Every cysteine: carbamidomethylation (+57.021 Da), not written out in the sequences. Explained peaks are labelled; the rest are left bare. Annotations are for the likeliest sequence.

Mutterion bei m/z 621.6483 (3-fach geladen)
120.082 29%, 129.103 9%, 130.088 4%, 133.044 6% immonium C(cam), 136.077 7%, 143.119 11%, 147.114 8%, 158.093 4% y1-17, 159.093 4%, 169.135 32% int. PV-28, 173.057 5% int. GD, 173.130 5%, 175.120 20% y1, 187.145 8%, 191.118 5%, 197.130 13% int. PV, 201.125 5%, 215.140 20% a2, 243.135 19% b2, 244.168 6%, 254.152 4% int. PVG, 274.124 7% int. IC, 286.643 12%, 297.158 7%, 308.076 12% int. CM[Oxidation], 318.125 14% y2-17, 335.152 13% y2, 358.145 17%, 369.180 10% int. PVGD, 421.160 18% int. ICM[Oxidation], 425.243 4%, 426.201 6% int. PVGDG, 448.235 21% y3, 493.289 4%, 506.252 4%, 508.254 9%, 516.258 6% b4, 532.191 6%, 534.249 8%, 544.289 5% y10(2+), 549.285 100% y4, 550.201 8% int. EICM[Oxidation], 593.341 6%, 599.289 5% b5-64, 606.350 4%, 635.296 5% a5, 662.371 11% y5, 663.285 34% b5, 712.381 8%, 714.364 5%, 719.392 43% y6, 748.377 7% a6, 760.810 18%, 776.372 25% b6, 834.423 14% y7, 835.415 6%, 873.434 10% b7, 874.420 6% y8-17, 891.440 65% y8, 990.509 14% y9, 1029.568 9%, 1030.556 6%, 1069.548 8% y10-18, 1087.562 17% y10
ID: IEICM[Oxidation]LPVGDGITICR
Confidence in the match: almost certain
Not ruled out: none in contention
Mods: oxidation on M5 | Formula: C78H135N21O25S3 | Precursor error: +7.0 ppm | Bond coverage: 13 of 15 | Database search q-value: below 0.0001 | From protein: Caffeoyl-CoA O-methyltransferase 1 (CCOAOMT1, O49499) | Residues: 241-256 | Taxon: Arabidopsis thaliana | Residues the ladder does not order: I1-E2, I3-C4

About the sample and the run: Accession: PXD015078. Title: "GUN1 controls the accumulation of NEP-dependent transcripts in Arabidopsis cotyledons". Taxon: Arabidopsis thaliana. The sample: strain: Col-0; genotype: wild type; material: seedlings (cotyledons); treatment: lincomycin; time: 6 days after sowing; extract: soluble protein fraction. Digestion: trypsin. MS instrument: Q Exactive.